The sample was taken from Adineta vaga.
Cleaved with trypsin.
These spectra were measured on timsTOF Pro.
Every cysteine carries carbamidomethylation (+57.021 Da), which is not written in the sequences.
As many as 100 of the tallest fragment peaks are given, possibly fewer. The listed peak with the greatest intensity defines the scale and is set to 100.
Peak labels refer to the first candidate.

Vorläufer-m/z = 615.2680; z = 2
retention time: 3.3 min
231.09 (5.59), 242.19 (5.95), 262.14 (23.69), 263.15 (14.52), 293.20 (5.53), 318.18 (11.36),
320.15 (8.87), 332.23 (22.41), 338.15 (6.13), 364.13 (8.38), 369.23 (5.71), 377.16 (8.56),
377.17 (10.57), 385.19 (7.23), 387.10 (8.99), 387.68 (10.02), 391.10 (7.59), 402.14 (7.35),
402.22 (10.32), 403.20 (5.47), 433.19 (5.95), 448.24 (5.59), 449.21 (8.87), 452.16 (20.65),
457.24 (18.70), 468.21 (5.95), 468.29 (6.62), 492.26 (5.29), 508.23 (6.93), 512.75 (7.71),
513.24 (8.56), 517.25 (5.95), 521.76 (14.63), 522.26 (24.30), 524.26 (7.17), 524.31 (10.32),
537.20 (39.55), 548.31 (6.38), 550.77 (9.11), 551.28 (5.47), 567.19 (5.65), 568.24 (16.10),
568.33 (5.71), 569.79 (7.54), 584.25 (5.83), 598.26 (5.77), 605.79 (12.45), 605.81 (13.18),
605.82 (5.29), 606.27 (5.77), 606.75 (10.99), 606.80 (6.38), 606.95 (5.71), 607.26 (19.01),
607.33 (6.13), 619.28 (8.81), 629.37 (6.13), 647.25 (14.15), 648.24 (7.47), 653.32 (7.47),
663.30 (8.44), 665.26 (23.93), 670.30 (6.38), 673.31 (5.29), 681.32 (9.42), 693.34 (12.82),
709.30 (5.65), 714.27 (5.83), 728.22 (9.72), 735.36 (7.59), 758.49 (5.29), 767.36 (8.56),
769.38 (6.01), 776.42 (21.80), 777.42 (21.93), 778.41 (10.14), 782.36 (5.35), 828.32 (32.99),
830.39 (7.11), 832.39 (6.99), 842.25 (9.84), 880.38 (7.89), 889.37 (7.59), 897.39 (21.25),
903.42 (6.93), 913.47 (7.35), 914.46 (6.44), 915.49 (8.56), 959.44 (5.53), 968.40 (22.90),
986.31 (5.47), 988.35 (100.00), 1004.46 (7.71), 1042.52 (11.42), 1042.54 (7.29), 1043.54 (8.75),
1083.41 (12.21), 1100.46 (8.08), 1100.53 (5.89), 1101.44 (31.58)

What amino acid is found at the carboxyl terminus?
The residue is lysine (K).

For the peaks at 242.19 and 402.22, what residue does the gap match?
Peak-to-peak difference 160.03; matches cysteine (C) with carbamidomethylation, residue mass 160.03.

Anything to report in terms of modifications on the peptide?
No, nothing to report.

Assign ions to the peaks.
* 262.14 = y2 +DK
* 377.17 = y3 +D
* 537.20 = y4 +C
* 665.26 = y5 +Q
* 828.32 = y6 +Y
* 988.35 = y7 +C
* 1101.44 = y8 +I
* 242.19 = b2 +KI
* 402.22 = b3 +C
* 693.34 = b5 +YQ
* 968.40 = b7 +CD
* 1083.41 = b8 +D
* 647.25 = y5-18
* 648.24 = y5-17
* 385.19 = b3-17
* 606.27 = prec-18^2
* 606.75 = prec-17^2
* 391.10 = int(CDD)
* 452.16 = int(CYQ)

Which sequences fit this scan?
  KICYQCDDK | 99%

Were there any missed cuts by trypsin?
Yes, 1; the enzyme did not cut after K1.

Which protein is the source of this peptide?
CHHC U11-48K-type domain-containing protein (XAT740_LOCUS25179, A0A814YGR3, Adineta ricciae), residues 268 to 276; the same sequence is also encoded elsewhere (other genes: 10).